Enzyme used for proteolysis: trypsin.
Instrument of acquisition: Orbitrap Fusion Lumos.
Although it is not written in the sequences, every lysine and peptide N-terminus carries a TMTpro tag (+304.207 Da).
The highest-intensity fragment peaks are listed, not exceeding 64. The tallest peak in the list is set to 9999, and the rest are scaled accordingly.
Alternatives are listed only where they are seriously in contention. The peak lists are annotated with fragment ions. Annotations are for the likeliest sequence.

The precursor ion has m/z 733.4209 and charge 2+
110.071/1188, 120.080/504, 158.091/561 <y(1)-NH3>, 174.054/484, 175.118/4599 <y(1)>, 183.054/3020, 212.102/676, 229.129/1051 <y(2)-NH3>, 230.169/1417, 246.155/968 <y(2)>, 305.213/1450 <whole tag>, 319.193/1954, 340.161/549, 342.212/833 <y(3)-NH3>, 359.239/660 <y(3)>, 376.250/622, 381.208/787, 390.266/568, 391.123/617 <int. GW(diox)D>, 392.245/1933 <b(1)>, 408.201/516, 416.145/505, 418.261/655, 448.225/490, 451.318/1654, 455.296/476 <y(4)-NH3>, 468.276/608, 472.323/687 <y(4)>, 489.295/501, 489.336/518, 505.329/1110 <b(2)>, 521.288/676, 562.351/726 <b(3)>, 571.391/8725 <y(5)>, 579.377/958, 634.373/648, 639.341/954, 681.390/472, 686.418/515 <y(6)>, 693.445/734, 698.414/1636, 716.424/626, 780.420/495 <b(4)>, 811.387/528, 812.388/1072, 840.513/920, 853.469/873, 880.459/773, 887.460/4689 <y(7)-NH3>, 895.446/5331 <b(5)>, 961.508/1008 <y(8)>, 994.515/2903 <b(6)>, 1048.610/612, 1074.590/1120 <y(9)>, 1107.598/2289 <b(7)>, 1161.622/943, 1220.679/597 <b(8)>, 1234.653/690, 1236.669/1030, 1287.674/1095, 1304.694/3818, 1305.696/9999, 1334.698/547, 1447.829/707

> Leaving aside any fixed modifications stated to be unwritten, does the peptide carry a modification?
Yes, the peptide bears dioxidation on W4.

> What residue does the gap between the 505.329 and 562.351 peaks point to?
Spacing 57.022 -> glycine (G), residue mass 57.021.

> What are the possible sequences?
SLGW(diox)DVLLAR
Estimated probability: 0.90